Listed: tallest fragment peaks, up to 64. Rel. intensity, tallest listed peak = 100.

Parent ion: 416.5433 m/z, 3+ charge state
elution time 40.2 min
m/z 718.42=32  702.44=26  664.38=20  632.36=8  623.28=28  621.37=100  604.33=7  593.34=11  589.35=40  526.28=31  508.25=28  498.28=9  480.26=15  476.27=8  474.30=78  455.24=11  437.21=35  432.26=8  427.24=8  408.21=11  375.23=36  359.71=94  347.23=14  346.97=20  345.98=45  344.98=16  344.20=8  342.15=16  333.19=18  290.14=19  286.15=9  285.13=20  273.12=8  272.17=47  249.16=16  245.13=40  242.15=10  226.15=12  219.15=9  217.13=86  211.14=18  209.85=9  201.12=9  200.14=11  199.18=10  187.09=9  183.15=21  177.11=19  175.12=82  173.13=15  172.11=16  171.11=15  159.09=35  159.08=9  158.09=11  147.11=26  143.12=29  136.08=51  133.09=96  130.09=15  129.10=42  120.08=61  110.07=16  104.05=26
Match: FHGLAVDAFDR (firm)
Mods: none; Monoisotopic mass: 1246.6095 Da; Intensity explained: 23%; Cleavages seen: 9 of 10; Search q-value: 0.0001; Order taken from the database: F1-H2
Annotated peaks: {"immonium H": 110.07, "immonium F": 120.08, "y1-NH3": 158.09, "y1": 175.12, "internal GLA": 242.15, "y2-NH3": 273.12, "b2": 285.13, "y2": 290.14, "b3": 342.15, "a4": 427.24, "y3": 437.21, "b4": 455.24, "a5": 498.28, "y4": 508.25, "b5": 526.28, "y5": 623.28}

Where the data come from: Protease used: trypsin. Note that the instrument was Q Exactive HF.